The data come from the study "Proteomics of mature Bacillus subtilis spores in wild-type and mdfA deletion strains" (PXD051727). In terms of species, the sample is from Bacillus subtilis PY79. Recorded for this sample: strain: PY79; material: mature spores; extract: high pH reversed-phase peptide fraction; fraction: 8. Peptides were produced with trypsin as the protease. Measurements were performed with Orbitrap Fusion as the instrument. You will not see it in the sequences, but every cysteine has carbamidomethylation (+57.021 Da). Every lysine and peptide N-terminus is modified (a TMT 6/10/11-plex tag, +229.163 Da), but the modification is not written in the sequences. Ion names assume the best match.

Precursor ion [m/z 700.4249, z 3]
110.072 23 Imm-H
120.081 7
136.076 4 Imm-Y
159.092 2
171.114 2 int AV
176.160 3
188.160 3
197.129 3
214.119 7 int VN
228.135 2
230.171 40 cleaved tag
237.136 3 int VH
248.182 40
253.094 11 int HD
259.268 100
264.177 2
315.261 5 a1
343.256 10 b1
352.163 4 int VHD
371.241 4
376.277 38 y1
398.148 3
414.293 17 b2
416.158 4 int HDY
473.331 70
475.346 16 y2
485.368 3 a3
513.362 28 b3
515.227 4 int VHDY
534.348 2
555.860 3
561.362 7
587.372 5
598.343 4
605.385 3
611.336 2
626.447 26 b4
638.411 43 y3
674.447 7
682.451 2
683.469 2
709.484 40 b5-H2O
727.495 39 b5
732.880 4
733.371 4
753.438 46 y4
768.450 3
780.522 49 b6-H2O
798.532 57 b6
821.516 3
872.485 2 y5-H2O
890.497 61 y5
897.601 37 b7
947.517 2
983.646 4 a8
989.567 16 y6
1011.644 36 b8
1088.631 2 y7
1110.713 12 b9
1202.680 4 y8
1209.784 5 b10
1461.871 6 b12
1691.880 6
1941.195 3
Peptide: LAVLTAVNVVHDYVK [99%]
Modifications: only the fixed ones
Elemental formula: C92[13C]8H165N21[15N]2O25
Precursor error: -1.3 ppm
Backbone bonds with an ion: 14 of 14
From protein: Cell division protein ZapA (zapA, P94542)
Location: 55-69
Species: Bacillus subtilis
Stretches of unproven order: none